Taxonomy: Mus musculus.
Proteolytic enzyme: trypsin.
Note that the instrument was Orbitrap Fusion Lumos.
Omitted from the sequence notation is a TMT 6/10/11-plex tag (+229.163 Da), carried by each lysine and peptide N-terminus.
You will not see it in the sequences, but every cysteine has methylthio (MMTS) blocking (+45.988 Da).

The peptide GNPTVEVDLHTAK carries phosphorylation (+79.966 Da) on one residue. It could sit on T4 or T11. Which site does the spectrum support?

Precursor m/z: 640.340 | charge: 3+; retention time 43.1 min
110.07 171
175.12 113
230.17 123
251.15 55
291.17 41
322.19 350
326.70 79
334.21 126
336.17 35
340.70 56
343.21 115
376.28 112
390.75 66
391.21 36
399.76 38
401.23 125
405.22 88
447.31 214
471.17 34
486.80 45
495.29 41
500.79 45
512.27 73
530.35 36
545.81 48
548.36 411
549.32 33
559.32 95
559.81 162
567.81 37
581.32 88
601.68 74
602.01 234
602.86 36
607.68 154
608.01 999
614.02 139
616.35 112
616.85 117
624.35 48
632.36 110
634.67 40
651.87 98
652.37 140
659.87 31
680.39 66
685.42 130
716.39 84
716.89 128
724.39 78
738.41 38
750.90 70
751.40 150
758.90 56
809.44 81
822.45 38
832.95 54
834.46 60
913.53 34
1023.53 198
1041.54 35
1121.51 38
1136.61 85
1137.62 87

When tested against y4^2 at 343.21, y3 at 548.36 and y4 at 685.42, the placement at T4 holds and the placement at T11 does not. Site assignment: T4 (GNPT[Phospho]VEVDLHTAK).

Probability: 99%
Matched peaks: Imm-H (110.07) | whole tag (230.17) | y4-H2O^2 (334.21) | y4^2 (343.21) | y1 (376.28) | y5-H2O^2 (390.75) | y5^2 (399.76) | b2 (401.23) | y2 (447.31) | y3-H2O (530.35) | y3 (548.36) | b4-H3PO4 (581.32) | precursor-H3PO4^3 (607.68) | precursor-NH3^3 (634.67) | b5-H3PO4 (680.39) | y4 (685.42) | b6-H3PO4 (809.44) | y6 (913.53) | b8-H3PO4 (1023.53) | b8 (1121.51) | b9-H3PO4 (1136.61) | b9-H3PO4 M+1 (1137.62)